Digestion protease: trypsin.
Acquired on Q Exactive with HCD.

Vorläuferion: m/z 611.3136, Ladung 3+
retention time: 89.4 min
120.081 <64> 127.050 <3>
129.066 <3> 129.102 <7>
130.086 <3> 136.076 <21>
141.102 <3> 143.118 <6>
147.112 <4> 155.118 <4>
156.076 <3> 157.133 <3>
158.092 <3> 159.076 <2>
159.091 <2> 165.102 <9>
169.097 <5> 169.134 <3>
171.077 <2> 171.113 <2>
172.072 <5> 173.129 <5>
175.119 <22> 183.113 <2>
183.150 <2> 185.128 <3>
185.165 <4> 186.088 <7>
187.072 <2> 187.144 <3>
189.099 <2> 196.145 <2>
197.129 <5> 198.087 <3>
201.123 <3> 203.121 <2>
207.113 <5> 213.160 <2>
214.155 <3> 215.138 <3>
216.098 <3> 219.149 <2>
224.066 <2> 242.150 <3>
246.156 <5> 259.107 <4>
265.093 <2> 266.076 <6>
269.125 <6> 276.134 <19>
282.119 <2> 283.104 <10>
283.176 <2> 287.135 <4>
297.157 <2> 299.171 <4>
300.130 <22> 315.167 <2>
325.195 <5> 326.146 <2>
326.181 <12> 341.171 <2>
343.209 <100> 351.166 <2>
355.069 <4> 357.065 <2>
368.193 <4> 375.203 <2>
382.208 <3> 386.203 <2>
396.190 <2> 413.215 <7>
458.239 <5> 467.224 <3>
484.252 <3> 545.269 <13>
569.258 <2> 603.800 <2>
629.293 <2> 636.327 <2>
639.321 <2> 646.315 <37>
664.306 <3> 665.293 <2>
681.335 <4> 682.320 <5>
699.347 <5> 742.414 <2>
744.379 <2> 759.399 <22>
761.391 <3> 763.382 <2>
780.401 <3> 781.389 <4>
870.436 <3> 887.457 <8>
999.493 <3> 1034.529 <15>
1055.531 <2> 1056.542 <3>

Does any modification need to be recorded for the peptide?
No reportable modification.

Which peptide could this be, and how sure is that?
NGQIANTVFQITSDPAR
Confidence: confident

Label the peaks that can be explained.
120.081 is imm F, 141.102 is PA-28 internal, 157.133 is IA-28 internal, 158.092 is y1-17, 169.097 is PA internal, 172.072 is b2, 173.129 is TV-28 internal, 175.119 is y1, 183.113 is TV-18 internal, 185.128 is IA internal, 186.088 is GQ internal, 187.144 is IT-28 internal, 197.129 is IT-18 internal, 198.087 is NT-18 internal, 201.123 is TV internal, 214.155 is QI-28 internal, 215.138 is IT internal, 216.098 is NT internal, 242.150 is QI internal, 246.156 is y2, 269.125 is ANT-18 internal, 276.134 is FQ internal, 282.119 is b3-18, 283.104 is b3-17, 287.135 is ANT internal, 297.157 is NTV-18 internal, 299.171 is GQI internal, 300.130 is b3, 315.167 is NTV internal, 326.181 is y3-17, 343.209 is y3, 375.203 is VFQ internal, 386.203 is ANTV internal, 396.190 is b4-17, 413.215 is b4, 458.239 is y4, 467.224 is b5-17, 484.252 is b5, 545.269 is y5, 629.293 is y6-17, 646.315 is y6, 681.335 is b7-18, 682.320 is b7-17, 699.347 is b7, 759.399 is y7, 780.401 is b8-18, 781.389 is b8-17, 870.436 is y8-17, 887.457 is y8, 1034.529 is y9, 1055.531 is b10-18

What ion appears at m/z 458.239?
At m/z 458.239: y4, corresponding to the last 4 residues (DPAR), charge 1+.

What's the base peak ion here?
That's y3 at m/z 343.209, in other words the last 3 residues (PAR), charge 1+.